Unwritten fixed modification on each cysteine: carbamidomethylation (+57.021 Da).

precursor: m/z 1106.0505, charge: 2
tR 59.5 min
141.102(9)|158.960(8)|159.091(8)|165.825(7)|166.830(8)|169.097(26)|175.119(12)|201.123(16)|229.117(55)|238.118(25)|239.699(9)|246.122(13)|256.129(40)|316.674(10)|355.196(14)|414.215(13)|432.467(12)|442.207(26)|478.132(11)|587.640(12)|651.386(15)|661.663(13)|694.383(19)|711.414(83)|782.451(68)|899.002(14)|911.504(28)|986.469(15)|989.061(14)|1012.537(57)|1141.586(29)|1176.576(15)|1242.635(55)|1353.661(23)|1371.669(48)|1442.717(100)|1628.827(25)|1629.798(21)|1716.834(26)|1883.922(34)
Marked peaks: {"175.119": "y1 +R", "711.414": "y7", "782.451": "y8 +A", "911.504": "y9 +E", "1012.537": "y10 +T", "1141.586": "y11 +E", "1242.635": "y12 +T", "1371.669": "y13 +E", "1442.717": "y14 +A", "1883.922": "y18", "229.117": "b2 +VE", "694.383": "y7-NH3", "1353.661": "y13-H2O", "201.123": "a2", "141.102": "int PA-CO", "169.097": "int PA", "238.118": "int PAS-H2O", "256.129": "int PAS", "355.196": "int VPAS", "442.207": "int PASW", "159.091": "immonium W"}
Putative IDs: {"VEVPASWAETETEAPTGPLAR": "99%"}
PTMs: none
Theoretical neutral mass: 2210.0855 Da
Precursor mass error: +0.4 ppm
Intensity explained: 75%
Source protein: assimilatory sulfite reductase (NADPH) (MMYC01_200083, A0A150ASP1)
Taxon: Madurella mycetomatis
Precursor neutral mass: 2210.086 Da
Order taken from the database: V1-E2, P4-W7, P15-A20

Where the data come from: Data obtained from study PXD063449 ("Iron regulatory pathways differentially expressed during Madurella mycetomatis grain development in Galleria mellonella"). The sample originates from Madurella mycetomatis. Experimental condition: strain: MM55; material: mycelia; treatment: iron limitation; time: 7 days; medium: iron-deplete yeast nitrogen base with glucose and glutamine, pH 6.5; extract: SDS lysate, FASP tryptic digest. The proteins underwent trypsin digestion. Instrument and fragmentation method: Q Exactive, HCD.